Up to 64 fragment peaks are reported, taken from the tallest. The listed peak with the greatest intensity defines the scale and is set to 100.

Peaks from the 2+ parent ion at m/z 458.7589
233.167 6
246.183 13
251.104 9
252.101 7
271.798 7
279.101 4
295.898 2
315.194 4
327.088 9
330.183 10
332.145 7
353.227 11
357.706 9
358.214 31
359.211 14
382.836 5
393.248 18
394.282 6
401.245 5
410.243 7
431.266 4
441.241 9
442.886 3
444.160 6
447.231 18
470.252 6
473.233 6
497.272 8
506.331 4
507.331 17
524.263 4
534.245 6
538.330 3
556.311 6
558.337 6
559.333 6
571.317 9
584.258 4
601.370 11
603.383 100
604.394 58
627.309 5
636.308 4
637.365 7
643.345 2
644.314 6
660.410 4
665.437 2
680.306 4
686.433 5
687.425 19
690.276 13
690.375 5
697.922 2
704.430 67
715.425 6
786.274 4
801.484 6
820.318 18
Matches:
- DPTPLFVK | very strong
Calculated mass: 915.5066 Da
Error: -3.6 ppm
Share of listed intensity explained: 34%
Cleavages seen: 6 of 7
Source protein: Ribonuclease E (rne, A0A0H3CAR6)
Location: 318-325
Species: Caulobacter vibrioides
Observed mass: 915.503 Da
Ions assigned: 246.183 is y2 | 393.248 is y3 | 401.245 is y7^2+ | 506.331 is y4 | 524.263 is b5 | 556.311 is internal-PTPLF | 603.383 is y5 | 704.430 is y6 | 801.484 is y7

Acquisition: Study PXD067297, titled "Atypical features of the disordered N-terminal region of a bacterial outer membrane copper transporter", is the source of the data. The sample derives from Caulobacter vibrioides NA1000. Sample conditions: strain: NA1000; medium: PYE. Protease for the digest: trypsin. MS/MS acquired on timsTOF Pro.